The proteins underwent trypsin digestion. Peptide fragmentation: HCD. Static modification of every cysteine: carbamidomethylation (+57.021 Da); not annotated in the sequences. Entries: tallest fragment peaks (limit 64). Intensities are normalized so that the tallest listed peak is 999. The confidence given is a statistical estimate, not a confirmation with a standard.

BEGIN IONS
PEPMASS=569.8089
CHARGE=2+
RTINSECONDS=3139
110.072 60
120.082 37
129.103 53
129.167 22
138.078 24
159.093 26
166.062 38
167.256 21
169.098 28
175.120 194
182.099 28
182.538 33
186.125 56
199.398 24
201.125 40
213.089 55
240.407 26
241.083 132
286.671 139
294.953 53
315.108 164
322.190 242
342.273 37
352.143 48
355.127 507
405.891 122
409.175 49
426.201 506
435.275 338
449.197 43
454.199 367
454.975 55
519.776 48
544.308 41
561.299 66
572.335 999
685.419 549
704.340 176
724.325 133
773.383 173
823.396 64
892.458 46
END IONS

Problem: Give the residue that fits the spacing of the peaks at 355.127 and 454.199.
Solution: Taking the difference yields 99.072, in agreement with valine (V), residue mass 99.068.

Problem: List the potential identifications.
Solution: [Gln->pyro-Glu]-QENVIHLFR, high, 99%

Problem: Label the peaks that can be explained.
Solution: 572.34 y(4), 685.42 y(5), 355.13 b(3), 426.20 a(4), 454.20 b(4), 435.28 y(3), 322.19 y(2), 175.12 y(1), 704.34 b(6), 286.67 y(4)^2+, 241.08 b(2), 561.30 parent-NH3^2+, 110.07 H immonium, 213.09 a(2), 120.08 F immonium

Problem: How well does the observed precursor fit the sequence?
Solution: Against the calculated m/z of 569.8038, the error is +8.9 ppm.

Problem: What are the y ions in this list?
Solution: y1, y2, y3, y4 and y5.

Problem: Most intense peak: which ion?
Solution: Peak at m/z 572.335, assigned y(4): the last 4 residues (HLFR), charge 1+.